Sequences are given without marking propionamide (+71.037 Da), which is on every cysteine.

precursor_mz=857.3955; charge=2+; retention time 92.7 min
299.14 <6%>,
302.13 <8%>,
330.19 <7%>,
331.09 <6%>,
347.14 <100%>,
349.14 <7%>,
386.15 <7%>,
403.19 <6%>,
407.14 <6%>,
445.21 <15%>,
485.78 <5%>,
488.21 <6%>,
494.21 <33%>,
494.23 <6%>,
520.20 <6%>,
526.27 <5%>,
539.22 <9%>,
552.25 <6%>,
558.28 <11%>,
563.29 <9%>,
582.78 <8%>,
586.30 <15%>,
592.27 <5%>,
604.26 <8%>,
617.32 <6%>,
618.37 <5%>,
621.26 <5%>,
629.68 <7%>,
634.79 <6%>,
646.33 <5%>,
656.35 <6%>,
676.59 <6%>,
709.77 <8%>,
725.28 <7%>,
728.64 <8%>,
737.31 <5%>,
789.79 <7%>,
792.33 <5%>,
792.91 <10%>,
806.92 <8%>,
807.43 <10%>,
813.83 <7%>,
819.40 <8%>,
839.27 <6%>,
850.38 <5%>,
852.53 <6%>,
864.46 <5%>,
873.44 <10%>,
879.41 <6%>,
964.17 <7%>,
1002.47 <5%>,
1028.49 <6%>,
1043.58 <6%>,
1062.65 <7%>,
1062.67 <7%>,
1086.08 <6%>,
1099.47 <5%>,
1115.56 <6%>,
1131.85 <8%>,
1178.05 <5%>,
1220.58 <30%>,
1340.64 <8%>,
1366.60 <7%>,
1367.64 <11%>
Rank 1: FAEPIGGFQCVFPGC
Probability correct: 90%
Mods: only the fixed ones
Formula: C79H112N18O21S2
Calculated monoisotopic mass: 1712.7691 Da
Bond coverage: 5 of 14
Organism: Homo sapiens
Stretches of unproven order: F1-P4, I5-G6, G7-F8, Q9-V11, P13-C15
Peak labels:
347.14,y3
445.21,b4
494.21,y4
819.40,b8
1099.47,y9
1220.58,b11
1367.64,b12

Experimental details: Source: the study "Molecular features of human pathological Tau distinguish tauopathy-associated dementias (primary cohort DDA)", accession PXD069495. The sample originates from Homo sapiens. Cortex homogenised, sarkosyl-insoluble fraction isolated by ultracentrifugation, FASP trypsin digestion with acrylamide alkylation, C18 desalting; nanoElute C18 90 min gradient on timsTOF Pro in DDA-PASEF mode. Sample conditions: material: cerebral cortex; clinical group: Alzheimer disease; extract: sarkosyl-insoluble fraction. Proteolysis was carried out with trypsin. The instrument in this experiment was timsTOF Pro.